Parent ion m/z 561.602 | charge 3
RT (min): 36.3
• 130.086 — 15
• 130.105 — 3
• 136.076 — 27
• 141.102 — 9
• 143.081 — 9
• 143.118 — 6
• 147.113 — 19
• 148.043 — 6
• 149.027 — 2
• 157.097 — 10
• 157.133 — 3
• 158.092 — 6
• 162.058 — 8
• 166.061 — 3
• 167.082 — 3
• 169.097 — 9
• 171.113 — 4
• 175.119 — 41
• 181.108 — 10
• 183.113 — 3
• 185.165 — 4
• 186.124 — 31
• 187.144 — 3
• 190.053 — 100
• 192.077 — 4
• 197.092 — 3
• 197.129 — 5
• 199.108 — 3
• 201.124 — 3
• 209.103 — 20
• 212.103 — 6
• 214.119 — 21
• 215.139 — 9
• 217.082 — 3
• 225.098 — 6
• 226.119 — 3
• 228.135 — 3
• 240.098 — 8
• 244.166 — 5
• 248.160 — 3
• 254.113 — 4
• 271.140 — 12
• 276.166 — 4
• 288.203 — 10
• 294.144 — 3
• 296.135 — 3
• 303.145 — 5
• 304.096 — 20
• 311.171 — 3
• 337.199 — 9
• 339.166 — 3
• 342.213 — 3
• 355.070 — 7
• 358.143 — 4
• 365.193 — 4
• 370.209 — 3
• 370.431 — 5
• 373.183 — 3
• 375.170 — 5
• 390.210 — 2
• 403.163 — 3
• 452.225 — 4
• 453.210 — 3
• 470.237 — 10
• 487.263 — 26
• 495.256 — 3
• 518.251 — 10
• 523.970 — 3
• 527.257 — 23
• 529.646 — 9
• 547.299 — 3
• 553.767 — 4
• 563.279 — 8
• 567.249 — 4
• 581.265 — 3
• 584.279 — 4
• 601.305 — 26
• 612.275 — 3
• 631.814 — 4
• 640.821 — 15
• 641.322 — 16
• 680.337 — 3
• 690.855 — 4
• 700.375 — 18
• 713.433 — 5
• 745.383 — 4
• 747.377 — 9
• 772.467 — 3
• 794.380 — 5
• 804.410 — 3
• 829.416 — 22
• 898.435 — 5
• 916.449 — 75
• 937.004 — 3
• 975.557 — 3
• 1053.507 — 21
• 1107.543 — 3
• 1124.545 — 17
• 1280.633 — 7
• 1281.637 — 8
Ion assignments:
internal-VA-CO	143.118
internal-VG	157.097
y1-NH3	158.092
a1	162.058
internal-VA	171.113
y1	175.119
internal-AH-CO	181.108
internal-NV-CO	186.124
b1	190.053
internal-AH	209.103
internal-NP	212.103
internal-NV	214.119
internal-SE	217.082
internal-HS	225.098
internal-GVA	228.135
b2-CH4SO	240.098
internal-NVG	271.140
y2	276.166
internal-AHS	296.135
b2	304.096
internal-VNP	311.171
b3-CH4SO	339.166
internal-GVAH	365.193
internal-NVGV	370.209
y3-NH3	373.183
a3	375.170
y3	390.210
b3	403.163
internal-HSEV	453.210
y4-NH3	470.237
y4	487.263
b5-CH4SO	495.256
y9-H2O++	518.251
y9++	527.257
y10-H2O++	553.767
y5-NH3	584.279
y5	601.305
b6-H2O	612.275
y12-H2O++	631.814
y12++	640.821
y12++ isotope	641.322
y6	700.375
y14++	747.377
y7	829.416
y8-H2O	898.435
y8	916.449
y9	1053.507
y10	1124.545
y12	1280.633
y12 isotope	1281.637
Peptide call: (ac)-M(ox)NVGVAHSEVNPNTR 99%
Modifications: acetylation on the N-terminus and oxidation on M1; Chemical formula: C68H111N23O25S; Order not fixed by the main ion series: G4-V5

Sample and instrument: Sampled organism(s): Homo sapiens. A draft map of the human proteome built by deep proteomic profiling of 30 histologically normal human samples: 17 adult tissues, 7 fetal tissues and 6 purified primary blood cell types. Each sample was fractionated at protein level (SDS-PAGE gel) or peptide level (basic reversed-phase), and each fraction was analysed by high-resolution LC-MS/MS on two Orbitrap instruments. Protease used: trypsin. The fragments were produced by HCD.